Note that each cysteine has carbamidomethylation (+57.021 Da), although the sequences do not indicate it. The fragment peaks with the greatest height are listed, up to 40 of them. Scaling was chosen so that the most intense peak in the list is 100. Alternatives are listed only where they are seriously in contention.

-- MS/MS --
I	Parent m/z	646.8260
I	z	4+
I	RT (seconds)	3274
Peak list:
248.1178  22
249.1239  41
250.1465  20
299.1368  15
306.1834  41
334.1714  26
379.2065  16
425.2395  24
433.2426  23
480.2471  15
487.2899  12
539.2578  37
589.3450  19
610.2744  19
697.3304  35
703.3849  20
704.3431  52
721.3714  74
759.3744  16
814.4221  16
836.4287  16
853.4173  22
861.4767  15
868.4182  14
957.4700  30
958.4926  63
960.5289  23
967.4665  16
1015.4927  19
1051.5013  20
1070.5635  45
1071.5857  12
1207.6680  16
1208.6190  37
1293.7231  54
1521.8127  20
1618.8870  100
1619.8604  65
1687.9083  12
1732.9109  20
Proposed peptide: QHILNDMNPSNLHLFISAYNSR (prob. 90%)
Share of listed intensity explained: 30%; Bond coverage: 7 of 21; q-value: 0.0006; Source protein: Protein NDRG1 (Ndrg1, Q62433); Location: 213-234; Species: Mus musculus
Fragment ions: b2-H2O (248.1178), int(NPS) (299.1368), b3 (379.2065), y4 (539.2578), y6 (697.3304), b6-NH3 (704.3431), b6 (721.3714), y8 (957.4700), y9 (1070.5635), y15 (1732.9109)

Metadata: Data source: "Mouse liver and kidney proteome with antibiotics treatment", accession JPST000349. Taxonomy: Mus musculus. Digested with trypsin. Instrument of acquisition: TripleTOF 5600.